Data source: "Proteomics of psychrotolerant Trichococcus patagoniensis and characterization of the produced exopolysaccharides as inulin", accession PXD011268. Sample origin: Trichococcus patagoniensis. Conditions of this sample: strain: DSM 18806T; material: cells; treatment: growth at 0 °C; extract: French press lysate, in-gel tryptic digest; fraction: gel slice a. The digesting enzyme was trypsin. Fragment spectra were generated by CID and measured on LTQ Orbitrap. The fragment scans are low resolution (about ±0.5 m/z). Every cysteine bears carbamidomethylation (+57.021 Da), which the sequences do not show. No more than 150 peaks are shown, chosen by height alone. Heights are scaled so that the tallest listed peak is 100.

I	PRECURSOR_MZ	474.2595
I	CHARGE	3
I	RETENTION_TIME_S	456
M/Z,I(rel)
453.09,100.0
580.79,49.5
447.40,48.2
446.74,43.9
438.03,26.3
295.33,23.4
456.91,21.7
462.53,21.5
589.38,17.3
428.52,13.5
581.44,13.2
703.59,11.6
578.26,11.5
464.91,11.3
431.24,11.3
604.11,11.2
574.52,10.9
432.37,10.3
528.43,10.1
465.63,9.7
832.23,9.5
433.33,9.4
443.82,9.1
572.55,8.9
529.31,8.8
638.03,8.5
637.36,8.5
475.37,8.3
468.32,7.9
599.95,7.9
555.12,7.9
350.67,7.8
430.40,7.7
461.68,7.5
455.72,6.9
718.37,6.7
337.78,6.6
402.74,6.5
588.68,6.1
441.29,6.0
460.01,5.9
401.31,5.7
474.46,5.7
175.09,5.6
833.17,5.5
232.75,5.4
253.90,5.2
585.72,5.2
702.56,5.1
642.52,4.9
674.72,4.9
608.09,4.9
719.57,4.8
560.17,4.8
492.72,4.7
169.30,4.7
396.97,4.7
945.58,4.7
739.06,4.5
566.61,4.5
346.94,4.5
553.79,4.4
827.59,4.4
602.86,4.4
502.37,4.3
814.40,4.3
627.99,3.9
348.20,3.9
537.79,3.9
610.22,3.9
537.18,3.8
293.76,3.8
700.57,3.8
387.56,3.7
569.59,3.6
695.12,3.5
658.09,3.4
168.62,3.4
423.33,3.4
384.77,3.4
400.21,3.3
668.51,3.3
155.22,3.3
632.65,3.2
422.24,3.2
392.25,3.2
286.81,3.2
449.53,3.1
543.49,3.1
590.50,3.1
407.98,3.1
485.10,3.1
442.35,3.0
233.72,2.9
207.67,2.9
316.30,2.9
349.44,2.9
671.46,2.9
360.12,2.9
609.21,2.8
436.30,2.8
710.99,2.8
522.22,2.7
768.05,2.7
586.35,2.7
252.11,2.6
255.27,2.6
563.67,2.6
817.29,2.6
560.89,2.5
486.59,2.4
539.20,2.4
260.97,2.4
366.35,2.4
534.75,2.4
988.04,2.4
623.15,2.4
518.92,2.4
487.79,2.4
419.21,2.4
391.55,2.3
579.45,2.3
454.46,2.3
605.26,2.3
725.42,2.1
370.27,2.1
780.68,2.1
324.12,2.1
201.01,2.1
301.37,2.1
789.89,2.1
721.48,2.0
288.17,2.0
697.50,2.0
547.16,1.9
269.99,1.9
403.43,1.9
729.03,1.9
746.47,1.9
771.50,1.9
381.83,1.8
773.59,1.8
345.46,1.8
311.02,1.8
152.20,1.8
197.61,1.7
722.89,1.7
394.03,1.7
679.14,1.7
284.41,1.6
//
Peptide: M(+15.99)LSKQVESAQKR, very strong
PTMs: oxidation on M1
Precursor mass error: +4.4 ppm
Share of listed intensity explained: 19%
Bonds covered: 10 of 11
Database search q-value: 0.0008
Source protein: Protein translocase subunit SecA (secA, A0A2T5IMH3)
Position in protein: 576-587
Organism: Trichococcus patagoniensis
Measured neutral mass: 1419.757 Da
Order not fixed by the main ion series: Q10-K11
Identified fragments:
y1	175.09
y3	431.24
y4	502.37
y5	589.38
y5++	295.33
y6	718.37
y8	945.58
y10++	580.79
y11++	637.36
b3	348.20
b5	604.11
b6	703.59
b7	832.23
y9-H2O++	528.43
y5 iso1	590.50
b5 iso1	605.26
b7 iso1	833.17